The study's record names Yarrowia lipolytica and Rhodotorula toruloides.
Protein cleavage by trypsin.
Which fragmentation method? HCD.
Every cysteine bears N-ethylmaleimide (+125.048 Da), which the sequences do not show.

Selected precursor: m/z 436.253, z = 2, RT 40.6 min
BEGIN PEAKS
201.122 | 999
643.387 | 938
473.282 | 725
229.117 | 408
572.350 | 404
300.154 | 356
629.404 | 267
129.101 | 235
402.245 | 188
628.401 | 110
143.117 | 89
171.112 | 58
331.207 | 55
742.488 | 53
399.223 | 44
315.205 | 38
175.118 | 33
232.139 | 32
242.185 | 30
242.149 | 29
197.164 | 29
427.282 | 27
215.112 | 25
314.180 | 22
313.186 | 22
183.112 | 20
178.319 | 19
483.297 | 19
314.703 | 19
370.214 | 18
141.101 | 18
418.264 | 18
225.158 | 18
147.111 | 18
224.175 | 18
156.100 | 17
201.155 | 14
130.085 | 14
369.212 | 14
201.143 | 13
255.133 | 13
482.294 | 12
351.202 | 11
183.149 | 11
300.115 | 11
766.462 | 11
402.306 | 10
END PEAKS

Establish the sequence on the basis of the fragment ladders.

Precursor neutral mass is 870.491 Da (m/z 436.253, charge state 2+).

y-ion ladder, read starting at the C-terminus, from H2O plus a proton (19.018):
y1 175.118: +156.100 = R
y2 232.139: +57.021 = G
y3 331.207: +99.068 = V
y4 402.245: +71.038 = A
y5 473.282: +71.037 = A
y6 572.350: +99.068 = V
y7 643.387: +71.037 = A
From the final y ion to the full peptide (MH+): 228.11 = a mass that would fit D + L/I, or E + V, or M + P

b-ion ladder, read starting at the N-terminus, from a single proton (1.007):
b2 229.117: +228.110 = a mass that would fit D + L/I, or E + V, or M + P
b3 300.154: +71.037 = A
b4 399.223: +99.069 = V

These singly charged ions give only part of the sequence: <gap 228.110>AVAAVGR.

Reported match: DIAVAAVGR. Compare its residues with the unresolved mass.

Gap 228.110 -> DI (228.111)
The peptide's calculated mass is 870.492 Da.

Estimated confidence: 0.99
Assigned peaks: 201.122: a2; 643.387: y7; 473.282: y5; 229.117: b2; 572.350: y6; 300.154: b3; 402.245: y4; 143.117: AV-CO internal; 171.112: AV internal; 331.207: y3; 399.223: b4; 175.118: y1; 232.139: y2; 242.149: AVA internal; 215.112: y2-NH3; 314.180: y3-NH3; 313.186: AVAA internal